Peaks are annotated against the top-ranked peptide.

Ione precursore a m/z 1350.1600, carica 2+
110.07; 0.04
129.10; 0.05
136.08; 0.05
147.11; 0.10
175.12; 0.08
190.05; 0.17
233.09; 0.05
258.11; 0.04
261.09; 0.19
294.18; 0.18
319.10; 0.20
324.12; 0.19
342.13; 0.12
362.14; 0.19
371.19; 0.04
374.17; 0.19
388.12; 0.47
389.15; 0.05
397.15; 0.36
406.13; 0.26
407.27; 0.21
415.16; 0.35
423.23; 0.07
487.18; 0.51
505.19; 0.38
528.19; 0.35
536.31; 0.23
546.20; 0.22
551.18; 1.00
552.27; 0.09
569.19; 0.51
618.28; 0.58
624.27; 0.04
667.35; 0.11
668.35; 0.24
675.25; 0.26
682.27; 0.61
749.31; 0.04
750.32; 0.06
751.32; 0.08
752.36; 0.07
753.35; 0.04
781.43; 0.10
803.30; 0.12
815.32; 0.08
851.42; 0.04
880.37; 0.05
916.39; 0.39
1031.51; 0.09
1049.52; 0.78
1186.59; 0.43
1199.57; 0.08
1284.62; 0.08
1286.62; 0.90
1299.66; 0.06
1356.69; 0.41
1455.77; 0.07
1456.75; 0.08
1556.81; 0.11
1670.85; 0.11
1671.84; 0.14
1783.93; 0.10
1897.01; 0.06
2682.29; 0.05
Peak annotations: imm(H) = 110.07; y1+ = 175.12; int TME = 362.14; int EQL = 371.19; b4-H2O+ = 397.15; b4+ = 415.16; y3+ = 423.23; b5-H2O+ = 528.19; b5+ = 546.20; y4+ = 552.27; b6+ = 675.25; y6+ = 752.36; b7+ = 803.30; y7+ = 851.42; b8+ = 916.39; y9-H2O+ = 1031.51; y9+ = 1049.52; y10+ = 1186.59; y11+ = 1299.66; y12+ = 1356.69; y13+ = 1455.77; y14+ = 1556.81; y15+ = 1670.85; y16+ = 1783.93; y17+ = 1897.01
Top hit: C[+39.9949]GITMEQLINTVGIHPTVAEEFTR (70%)
Precursor neutral mass: 2698.305 Da

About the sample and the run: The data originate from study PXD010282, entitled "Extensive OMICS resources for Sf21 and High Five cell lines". Organisms in this study: Spodoptera frugiperda and Trichoplusia ni. Recorded for this sample: strain: Sf21; material: cells; extract: tryptic peptides, high pH reversed-phase prefractionated; method: MaxQuant Andromeda peak list, HCD FTMS. The peptides come from proteins digested with trypsin. The software merged each recognised isotope cluster into one peak at charge 1.